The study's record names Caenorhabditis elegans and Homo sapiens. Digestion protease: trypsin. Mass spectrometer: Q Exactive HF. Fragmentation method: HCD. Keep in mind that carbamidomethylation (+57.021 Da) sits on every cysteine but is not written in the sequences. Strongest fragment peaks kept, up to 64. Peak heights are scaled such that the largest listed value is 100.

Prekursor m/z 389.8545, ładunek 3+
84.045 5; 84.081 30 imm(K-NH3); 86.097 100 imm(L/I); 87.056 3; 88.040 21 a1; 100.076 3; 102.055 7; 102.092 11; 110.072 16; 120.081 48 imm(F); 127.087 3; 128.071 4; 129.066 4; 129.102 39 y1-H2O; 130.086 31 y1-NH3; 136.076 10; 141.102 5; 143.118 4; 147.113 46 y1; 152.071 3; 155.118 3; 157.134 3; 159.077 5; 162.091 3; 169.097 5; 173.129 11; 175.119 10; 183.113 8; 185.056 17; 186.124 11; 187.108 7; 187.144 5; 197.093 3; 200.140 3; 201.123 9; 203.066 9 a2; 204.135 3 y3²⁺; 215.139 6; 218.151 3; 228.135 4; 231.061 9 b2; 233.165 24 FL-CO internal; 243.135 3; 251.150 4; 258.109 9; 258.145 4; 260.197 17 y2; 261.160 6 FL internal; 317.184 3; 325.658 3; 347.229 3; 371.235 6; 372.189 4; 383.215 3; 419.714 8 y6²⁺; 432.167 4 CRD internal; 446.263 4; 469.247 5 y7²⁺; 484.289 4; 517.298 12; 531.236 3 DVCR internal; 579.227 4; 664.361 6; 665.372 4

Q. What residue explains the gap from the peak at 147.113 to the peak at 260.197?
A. The separation is 113.084, consistent with leucine or isoleucine (L/I) at residue mass 113.084.

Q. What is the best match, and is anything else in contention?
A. {"DDVCRDFLK": "confident"}

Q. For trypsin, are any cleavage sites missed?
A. After R5; 1 in total.

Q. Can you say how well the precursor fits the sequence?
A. The deviation from the calculated m/z of 389.8536 is +2.3 ppm.

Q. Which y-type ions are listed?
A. y1, y2, y3, y6 and y7.